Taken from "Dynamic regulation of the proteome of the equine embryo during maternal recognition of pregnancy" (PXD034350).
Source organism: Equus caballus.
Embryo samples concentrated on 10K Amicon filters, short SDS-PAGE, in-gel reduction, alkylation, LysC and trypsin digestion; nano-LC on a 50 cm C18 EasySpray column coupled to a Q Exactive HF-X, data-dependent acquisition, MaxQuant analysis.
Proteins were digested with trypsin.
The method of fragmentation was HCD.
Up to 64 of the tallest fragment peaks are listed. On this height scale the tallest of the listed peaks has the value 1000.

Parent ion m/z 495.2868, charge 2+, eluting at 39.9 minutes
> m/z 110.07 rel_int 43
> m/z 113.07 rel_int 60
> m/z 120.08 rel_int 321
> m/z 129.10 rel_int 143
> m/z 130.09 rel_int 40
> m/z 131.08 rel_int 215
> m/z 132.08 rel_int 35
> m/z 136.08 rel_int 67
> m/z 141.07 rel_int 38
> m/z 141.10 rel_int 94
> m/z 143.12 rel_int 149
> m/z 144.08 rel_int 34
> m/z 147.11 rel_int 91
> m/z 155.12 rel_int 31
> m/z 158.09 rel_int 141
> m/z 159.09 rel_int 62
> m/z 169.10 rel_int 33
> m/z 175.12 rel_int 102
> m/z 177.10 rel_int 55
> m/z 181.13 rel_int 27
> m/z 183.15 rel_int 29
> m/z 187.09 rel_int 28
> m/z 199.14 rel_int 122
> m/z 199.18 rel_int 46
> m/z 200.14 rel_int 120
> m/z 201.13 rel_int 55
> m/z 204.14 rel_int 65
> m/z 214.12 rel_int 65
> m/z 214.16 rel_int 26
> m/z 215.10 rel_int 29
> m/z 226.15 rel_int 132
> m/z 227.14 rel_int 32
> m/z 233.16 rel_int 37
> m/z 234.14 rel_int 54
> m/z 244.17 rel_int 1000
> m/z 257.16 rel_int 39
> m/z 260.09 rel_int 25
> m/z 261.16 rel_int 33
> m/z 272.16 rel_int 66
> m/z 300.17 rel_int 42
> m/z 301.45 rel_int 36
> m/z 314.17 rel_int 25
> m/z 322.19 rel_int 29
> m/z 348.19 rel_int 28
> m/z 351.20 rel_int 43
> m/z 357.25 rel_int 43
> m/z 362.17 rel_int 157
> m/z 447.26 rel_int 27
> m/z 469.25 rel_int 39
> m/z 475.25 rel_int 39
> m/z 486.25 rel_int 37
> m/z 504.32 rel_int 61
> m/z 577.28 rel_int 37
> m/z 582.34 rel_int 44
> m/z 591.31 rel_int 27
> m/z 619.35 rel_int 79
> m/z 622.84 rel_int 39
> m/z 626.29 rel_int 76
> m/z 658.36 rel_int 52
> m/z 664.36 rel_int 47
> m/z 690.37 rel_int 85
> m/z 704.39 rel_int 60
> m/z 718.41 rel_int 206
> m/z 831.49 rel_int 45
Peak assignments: 147.11: y1 +K, 244.17: y2 +P, 357.25: y3 +L, 504.32: y4 +F, 619.35: y5 +D, 718.41: y6 +V, 831.49: y7 +L, 272.16: b2 +(+57.02)-TL, 486.25: b4 +VD, 129.10: y1-H2O, 130.09: y1-NH3, 226.15: y2-H2O, 227.14: y2-NH3, 351.20: y6-NH3(2+), 131.08: a1, 215.10: int. VD, 233.16: int. FL-CO, 261.16: int. FL, 362.17: int. VDF, 120.08: imm. F
Candidate peptides: {"(+57.02)-TLVDFLPK": "90%"}
Chemical formula: C47H76N10O13; Theoretical neutral mass: 988.5593 Da; Precursor mass error: -0.3 ppm; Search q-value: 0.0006; Residues the ladder does not order: none